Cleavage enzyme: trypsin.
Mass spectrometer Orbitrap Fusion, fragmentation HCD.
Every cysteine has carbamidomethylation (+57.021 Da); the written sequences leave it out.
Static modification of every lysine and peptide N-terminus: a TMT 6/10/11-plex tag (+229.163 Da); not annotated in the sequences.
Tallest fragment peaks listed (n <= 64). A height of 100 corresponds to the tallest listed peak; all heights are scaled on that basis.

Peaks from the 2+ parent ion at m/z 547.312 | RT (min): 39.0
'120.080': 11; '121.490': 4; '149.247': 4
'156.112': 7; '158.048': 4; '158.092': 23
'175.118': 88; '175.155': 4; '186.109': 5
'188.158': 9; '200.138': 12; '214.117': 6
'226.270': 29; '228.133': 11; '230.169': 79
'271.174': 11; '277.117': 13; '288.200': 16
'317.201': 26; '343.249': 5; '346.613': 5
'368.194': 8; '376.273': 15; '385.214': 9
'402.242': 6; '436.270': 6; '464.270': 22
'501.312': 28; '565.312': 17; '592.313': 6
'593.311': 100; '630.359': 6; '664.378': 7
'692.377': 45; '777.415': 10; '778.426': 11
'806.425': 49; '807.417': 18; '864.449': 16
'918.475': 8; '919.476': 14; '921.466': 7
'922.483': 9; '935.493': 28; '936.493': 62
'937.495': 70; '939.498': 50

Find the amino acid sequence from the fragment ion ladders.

The 2+ precursor ion, m/z 547.312, has neutral mass 1092.609 Da.

y fragments, read from the C-terminus, starting with one water and one proton (19.018):
y1 175.118: +156.100 = R
y2 288.200: +113.082 = L/I
y3 402.242: +114.042 = N
y4 501.312: +99.070 = V
y5 630.359: +129.047 = E
y6 777.415: +147.056 = F
How far from the last y ion to MH+? 316.20 = S with the terminal +229.16

We read the b series from the N-terminus, starting from a proton (1.007):
b1 317.201: +316.194 = S with the terminal +229.16
b2 464.270: +147.069 = F
b3 593.311: +129.041 = E
b4 692.377: +99.066 = V
b5 806.425: +114.048 = N
Gap between the last b ion and the whole peptide (MH+, less water): 269.18 = a gap that fits L/I + R (order open)

The peptide matched here is SFEVNLR; its mass is calculated as 1092.613 Da. The ladders do not distinguish L from I.

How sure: near certain
Fragment assignments:
b3	593.311
y1	175.118
intact tag	230.169
b5	806.425
b4	692.377
y4	501.312
b1	317.201
y1-NH3	158.092
b2	464.270
a3	565.312
y2	288.200
int FE	277.117
int NL-CO	200.138
imm. F	120.080
a5	778.426
y2-NH3	271.174
int NL	228.133
y6	777.415
y3-NH3	385.214
a2	436.270
y3	402.242
int VN	214.117
y5	630.359